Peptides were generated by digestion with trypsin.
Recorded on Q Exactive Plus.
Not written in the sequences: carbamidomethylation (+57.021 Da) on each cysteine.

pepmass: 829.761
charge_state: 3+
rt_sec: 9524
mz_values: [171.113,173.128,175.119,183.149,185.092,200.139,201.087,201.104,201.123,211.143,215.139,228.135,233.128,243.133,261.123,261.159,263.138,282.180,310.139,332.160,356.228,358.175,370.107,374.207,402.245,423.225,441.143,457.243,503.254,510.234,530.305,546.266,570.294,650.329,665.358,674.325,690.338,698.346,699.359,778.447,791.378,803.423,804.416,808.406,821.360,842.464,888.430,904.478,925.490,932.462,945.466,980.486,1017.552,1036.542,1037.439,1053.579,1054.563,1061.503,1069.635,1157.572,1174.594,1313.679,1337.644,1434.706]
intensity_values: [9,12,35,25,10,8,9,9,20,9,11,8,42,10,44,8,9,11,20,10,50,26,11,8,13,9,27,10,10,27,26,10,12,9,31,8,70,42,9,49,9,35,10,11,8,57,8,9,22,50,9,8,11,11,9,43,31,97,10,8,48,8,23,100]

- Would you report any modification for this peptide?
  Negative.

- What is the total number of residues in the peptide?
  It contains 20 residues.

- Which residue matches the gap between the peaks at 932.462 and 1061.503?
  The step is 129.041; glutamate (E) has residue mass 129.043 and matches it.

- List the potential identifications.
  KQVPPDLFQPYIEEICQNLR
Reliability: high, 99%

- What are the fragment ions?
  y1 at 175.119 | y3 at 402.245 | y4 at 530.305 | y5 at 690.338 | y6 at 803.423 | y7 at 932.462 | y8 at 1061.503 | y9 at 1174.594 | y10 at 1337.644 | y11 at 1434.706 | b3 at 356.228 | b6 at 665.358 | b7 at 778.447 | b9 at 1053.579 | b11 at 1313.679 | y9-NH3 at 1157.572 | b9-NH3 at 1036.542 | int(QV-CO) at 200.139 | int(IE-CO) at 215.139 | int(QV) at 228.135 | int(PY-CO) at 233.128 | int(IE) at 243.133 | int(PY) at 261.123 | int(LF) at 261.159 | int(PPD) at 310.139 | int(PYI) at 374.207 | int(PPDL) at 423.225 | int(PPDLF) at 570.294 | int(PPDLFQ) at 698.346

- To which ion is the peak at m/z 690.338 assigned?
  m/z 690.338 corresponds to y5, i.e. the last 5 residues (CQNLR), charge 1+.

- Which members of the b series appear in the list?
  b3, b6, b7, b9 and b11.